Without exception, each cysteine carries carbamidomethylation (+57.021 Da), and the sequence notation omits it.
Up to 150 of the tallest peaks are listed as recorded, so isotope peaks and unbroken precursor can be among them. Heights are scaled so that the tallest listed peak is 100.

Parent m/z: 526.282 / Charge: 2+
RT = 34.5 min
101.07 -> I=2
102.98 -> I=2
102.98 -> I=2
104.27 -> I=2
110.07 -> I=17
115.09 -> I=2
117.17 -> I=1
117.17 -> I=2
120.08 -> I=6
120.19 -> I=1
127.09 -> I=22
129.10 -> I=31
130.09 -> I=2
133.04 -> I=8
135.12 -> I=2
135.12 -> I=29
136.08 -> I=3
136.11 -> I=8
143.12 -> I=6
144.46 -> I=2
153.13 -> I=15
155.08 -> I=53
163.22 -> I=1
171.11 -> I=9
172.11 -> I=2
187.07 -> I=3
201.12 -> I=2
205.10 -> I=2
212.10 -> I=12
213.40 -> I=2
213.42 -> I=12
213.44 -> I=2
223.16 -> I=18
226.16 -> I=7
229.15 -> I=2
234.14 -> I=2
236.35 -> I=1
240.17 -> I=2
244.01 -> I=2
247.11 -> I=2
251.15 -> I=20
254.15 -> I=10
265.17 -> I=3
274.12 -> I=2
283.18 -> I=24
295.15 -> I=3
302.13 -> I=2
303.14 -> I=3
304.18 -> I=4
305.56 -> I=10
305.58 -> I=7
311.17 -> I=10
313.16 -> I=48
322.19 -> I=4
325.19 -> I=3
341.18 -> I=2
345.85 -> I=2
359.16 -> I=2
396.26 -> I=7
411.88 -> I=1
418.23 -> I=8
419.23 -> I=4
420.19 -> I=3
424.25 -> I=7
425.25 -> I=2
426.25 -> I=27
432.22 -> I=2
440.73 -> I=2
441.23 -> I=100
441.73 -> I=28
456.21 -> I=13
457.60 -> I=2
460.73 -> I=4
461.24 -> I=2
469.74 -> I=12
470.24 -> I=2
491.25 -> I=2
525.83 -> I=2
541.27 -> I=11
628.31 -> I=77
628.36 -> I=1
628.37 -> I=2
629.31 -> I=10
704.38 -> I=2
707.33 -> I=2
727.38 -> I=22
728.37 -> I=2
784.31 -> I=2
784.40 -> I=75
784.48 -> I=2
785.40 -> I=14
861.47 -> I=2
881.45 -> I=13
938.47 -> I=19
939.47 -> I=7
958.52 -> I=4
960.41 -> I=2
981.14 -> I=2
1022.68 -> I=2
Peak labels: y1 +K(+6) at 153.13 | y2 +C at 313.16 | y3 +I at 426.25 | y4 +D at 541.27 | y5 +S at 628.31 | y6 +V at 727.38 | y7 +G at 784.40 | y8 +P at 881.45 | y8^2 at 441.23 | y9 +G at 938.47 | y9^2 at 469.74 | b2 +LG at 171.11 | b4 +PG at 325.19 | y1-H2O at 135.12 | y1-NH3 at 136.11 | y2-H2O at 295.15 | y8-H2O^2 at 432.22 | y9-H2O^2 at 460.73 | a2 at 143.12 | int GP-CO at 127.09 | int GP at 155.08 | int GPG at 212.10 | int PGV at 254.15 | int IC at 274.12 | int VSD at 302.13 | int GPGV at 311.17 | int PGVS at 341.18 | int GVSD at 359.16 | int PGVSD at 456.21 | Imm-C(cam) at 133.04 | y8^2+i at 441.73 | y9-H2O^2+i at 461.24 | y9^2+i at 470.24 | y5+i at 629.31 | y6+i at 728.37 | y7+i at 785.40 | y9+i at 939.47
Possible sequences:
1) LGPGVSDICK(+6), 0.99
Modified residues: a heavy SILAC label on K10 | Molecular formula: C38[13C]6H76N12O15S | Intensity explained: 71% | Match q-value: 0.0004 | From protein: Prosaposin (Psap, Q61207) | Location: 232-241 | Species: Mus musculus

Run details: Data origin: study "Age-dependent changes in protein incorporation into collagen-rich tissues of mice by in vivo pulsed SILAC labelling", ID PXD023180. The sample was prepared from Mus musculus. Sample details: treatment: pulsed SILAC heavy lysine diet. Digestion protease: trypsin. Ions fragmented via HCD.